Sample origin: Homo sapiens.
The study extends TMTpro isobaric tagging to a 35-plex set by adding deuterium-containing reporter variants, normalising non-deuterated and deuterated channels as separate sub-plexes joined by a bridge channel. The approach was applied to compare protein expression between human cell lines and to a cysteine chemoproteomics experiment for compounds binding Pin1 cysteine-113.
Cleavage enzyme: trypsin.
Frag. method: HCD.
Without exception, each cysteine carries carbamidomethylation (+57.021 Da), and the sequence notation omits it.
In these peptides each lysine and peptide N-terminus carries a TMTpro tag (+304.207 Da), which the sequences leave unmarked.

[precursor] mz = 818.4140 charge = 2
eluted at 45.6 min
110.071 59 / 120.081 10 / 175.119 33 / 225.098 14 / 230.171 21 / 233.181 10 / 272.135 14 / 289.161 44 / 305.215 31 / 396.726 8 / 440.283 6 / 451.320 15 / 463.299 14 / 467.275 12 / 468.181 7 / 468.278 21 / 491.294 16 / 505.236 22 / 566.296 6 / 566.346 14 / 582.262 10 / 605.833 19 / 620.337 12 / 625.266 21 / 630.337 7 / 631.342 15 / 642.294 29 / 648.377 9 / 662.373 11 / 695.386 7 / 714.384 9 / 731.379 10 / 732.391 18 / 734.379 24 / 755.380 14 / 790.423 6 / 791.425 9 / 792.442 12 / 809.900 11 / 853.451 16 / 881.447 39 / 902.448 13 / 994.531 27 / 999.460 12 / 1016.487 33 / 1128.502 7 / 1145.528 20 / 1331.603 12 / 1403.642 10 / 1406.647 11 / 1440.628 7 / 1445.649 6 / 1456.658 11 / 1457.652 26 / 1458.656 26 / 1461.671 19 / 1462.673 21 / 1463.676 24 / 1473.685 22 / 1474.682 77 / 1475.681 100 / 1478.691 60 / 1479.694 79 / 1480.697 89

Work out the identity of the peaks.
ion	m/z
y1	175.119
y2	289.161
y4	505.236
y5	642.294
y6	755.380
y7	902.448
y8	1016.487
y9	1145.528
b1	491.294
b2	620.337
b3	734.379
b4	881.447
b5	994.531
b6^2+	566.296
y2-17	272.135
y5-17	625.266
y8-17	999.460
y9-17	1128.502
a1	463.299
a4	853.451
parent-17^2+	809.900
internal HSEN	468.181
imm(H)	110.071
imm(F)	120.081
whole tag	305.215

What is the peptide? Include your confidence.
WENFIHSENR - 0.99